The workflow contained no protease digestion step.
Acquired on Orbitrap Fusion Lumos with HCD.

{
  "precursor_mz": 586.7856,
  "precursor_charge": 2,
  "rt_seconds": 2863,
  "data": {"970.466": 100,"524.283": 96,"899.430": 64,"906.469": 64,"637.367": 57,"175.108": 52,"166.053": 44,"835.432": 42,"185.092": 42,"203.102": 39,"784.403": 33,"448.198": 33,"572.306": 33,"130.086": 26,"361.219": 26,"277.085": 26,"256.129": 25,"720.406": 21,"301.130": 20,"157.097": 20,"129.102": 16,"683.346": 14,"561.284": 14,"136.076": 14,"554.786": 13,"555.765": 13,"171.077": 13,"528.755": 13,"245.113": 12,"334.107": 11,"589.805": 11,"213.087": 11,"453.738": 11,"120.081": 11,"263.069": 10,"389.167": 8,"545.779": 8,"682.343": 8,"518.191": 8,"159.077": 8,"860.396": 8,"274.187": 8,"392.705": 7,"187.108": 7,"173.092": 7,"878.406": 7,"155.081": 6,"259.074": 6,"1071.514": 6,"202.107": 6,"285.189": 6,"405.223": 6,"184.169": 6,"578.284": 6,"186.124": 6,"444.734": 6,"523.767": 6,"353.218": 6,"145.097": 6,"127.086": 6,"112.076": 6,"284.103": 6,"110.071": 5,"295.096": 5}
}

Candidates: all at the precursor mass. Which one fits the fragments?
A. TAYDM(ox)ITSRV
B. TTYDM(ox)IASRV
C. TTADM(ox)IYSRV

Which one? C, TTADM(ox)IYSRV. Counting the matched b and y ions gives 4 for A, 5 for B and 11 for C.

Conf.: very strong, 99%
Fragment annotation:
| m/z | ion |
|---|---|
| 274.19 | y2 |
| 361.22 | y3 |
| 524.28 | y4 |
| 637.37 | y5 |
| 784.40 | y6 |
| 392.71 | y6^2 |
| 899.43 | y7 |
| 970.47 | y8 |
| 1071.51 | y9 |
| 203.10 | b2 |
| 389.17 | b4 |
| 720.41 | y6-CH4SO |
| 835.43 | y7-CH4SO |
| 906.47 | y8-CH4SO |
| 185.09 | b2-H2O |
| 256.13 | b3-H2O |
| 518.19 | b5-H2O |
| 175.11 | a2 |
| 554.79 | prec-CH4SO^2 |
| 145.10 | TA-CO internal |
| 155.08 | TA-H2O internal |
| 173.09 | TA internal |
| 263.07 | DM(ox) internal |
| 334.11 | ADM(ox) internal |
| 136.08 | imm(Y) |